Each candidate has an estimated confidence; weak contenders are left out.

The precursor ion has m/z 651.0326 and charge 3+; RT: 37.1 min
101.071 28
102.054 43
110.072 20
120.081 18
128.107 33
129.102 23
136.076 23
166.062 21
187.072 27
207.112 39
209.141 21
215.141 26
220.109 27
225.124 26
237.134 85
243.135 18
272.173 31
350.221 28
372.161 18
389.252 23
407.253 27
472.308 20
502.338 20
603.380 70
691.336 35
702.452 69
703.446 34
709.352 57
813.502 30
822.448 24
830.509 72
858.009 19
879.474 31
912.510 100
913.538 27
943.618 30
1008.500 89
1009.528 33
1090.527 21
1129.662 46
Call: VHLEETIGEIQVTLNKK
Confidence in the match: very strong, 99%
Monoisotopic mass: 1950.0786 Da | Intensity explained: 63% | Taxon: Homo sapiens | Residues whose order the peaks leave open: V1-H2, E4-T6, N15-K17
Explained peaks: 1008.500 b9, 237.134 b2, 830.509 y7, 603.380 y5, 702.452 y6, 709.352 b6, 1129.662 y10, 102.054 imm. E, 691.336 b6-H2O, 879.474 b8, 101.071 imm. Q, 350.221 b3, 187.072 GE internal, 225.124 LE-H2O internal, 215.141 TI internal, 822.448 b7, 129.102 y1-H2O, 389.252 y3, 209.141 a2, 472.308 y8++, 502.338 y4, 110.072 imm. H, 243.135 LE internal

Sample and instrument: Source organism: Homo sapiens. Digestion: trypsin. Tandem mass spectra were obtained by HCD.